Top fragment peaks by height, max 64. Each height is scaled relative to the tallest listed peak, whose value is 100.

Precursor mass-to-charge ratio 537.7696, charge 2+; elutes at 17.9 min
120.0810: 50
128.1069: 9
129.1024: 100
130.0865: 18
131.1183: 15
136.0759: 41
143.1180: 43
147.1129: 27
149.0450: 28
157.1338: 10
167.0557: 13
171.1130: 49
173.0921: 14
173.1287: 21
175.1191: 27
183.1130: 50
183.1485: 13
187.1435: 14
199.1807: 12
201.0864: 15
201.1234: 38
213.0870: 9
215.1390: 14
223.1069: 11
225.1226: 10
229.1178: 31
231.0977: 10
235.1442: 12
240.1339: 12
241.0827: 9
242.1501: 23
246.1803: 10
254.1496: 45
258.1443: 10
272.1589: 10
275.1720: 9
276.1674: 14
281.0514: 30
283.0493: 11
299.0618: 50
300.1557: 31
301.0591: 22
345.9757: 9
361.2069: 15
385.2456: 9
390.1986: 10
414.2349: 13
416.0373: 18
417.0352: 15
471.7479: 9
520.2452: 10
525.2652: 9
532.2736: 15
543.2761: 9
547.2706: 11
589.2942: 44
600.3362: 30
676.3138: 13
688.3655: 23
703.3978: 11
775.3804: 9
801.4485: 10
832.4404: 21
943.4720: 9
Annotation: 171.1130 b2 | 143.1180 a2 | 300.1557 b3 | 361.2069 y3 | 676.3138 y6 | 547.2706 y5 | 272.1589 a3 | 775.3804 y7
Sequence: VAEVEGEKVD (prob. 80%)

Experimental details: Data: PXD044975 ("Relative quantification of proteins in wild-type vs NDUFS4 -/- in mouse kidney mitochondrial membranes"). The sample analysed here came from Mus musculus. The study examines how loss of complex I subunit NDUFS4, in a mouse model of Leigh syndrome, affects complex I structure, assembly and function. This dataset gives label-free relative quantification of proteins in kidney mitochondrial membranes from wild-type and ndufs4 knockout littermates, with repeated injections of one sample per genotype. Sample conditions: material: kidney mitochondrial membranes; genotype: Ndufs4 knockout (-/-); health: Leigh syndrome model; time: age 4-5 weeks. Enzyme: trypsin. Which instrument and fragmentation? Q Exactive HF and HCD.